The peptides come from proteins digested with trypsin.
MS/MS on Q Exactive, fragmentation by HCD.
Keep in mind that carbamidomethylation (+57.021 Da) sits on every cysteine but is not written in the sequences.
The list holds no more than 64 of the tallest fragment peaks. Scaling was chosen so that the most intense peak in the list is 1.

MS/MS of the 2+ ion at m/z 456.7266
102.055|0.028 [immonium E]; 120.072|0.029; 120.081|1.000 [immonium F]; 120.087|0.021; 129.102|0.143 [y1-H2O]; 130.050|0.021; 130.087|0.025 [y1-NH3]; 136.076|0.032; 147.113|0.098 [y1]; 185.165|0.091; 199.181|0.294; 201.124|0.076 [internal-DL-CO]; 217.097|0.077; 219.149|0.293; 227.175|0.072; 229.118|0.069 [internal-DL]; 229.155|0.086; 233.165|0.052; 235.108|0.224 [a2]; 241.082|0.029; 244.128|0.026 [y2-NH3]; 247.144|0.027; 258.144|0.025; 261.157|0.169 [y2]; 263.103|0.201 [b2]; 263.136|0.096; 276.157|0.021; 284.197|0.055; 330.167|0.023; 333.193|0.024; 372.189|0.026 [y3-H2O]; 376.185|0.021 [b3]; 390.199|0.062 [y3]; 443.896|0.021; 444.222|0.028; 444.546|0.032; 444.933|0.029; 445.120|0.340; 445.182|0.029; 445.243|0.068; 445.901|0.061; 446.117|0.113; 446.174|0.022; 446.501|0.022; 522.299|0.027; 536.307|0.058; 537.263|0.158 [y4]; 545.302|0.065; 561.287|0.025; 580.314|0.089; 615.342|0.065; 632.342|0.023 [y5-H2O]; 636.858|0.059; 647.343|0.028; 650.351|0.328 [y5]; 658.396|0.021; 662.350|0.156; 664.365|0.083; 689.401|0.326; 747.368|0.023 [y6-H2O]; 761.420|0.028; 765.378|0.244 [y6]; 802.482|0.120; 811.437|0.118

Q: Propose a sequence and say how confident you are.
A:
* FDLFENK (prob. 0.99)